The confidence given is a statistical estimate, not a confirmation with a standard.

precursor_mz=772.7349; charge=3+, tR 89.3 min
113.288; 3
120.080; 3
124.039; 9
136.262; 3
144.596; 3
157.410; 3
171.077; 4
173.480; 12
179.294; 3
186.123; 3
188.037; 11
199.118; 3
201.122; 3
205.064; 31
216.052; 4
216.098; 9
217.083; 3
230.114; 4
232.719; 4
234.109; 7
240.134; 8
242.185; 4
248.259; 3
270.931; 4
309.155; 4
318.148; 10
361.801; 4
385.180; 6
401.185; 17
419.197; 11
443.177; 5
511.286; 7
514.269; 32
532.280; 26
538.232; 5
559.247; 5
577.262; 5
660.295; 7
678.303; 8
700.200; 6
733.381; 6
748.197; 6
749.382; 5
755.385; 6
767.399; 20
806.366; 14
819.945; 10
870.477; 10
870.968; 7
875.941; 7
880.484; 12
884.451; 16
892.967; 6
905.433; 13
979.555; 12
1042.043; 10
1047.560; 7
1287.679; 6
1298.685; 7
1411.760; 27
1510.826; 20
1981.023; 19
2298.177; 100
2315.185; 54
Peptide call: GM(+15.99)ITIPAASLAGAQIVQTGANTNT [fairly confident]
Modified residues: oxidation on M2; Chemical formula: C97H166N28O35S; Calculated mass: 2315.1791 Da; Matched intensity: 41%; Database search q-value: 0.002; Precursor neutral mass: 2315.183 Da; Residues the ladder does not order: G1-M2, P6-Q14, G19-T22, N23-T24
Peak labels:
- b5-H2O, 514.269
- b2, 205.064
- b15, 1411.760
- b5, 532.280
- b16, 1510.826
- y21-H2O, 1981.023
- b4-H2O, 401.185
- y8, 806.366
- y9, 905.433
- b4, 419.197
- b3, 318.148
- y2-H2O, 216.098
- int(PAA), 240.134
- y7, 678.303
- b14, 1298.685
- int(PAASLA), 511.286
- y2, 234.109
- y7-H2O, 660.295
- y6, 577.262
- y6-H2O, 559.247
- int(AAS), 230.114
- y2-NH3, 217.083

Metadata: The sample was taken from Homo sapiens. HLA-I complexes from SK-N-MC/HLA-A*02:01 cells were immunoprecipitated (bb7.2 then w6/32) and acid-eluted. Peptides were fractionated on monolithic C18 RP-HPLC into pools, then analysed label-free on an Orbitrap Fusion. Sample details: run type: fraction series; strain: SK-N-MC expressing HLA-A*02:01; material: cells; health: Ewing sarcoma; treatment: untreated; extract: HLA class I peptides (bb7.2 immunoprecipitation); fraction: 8. Protease treatment was omitted before the peptides were measured. Which instrument? Orbitrap Fusion.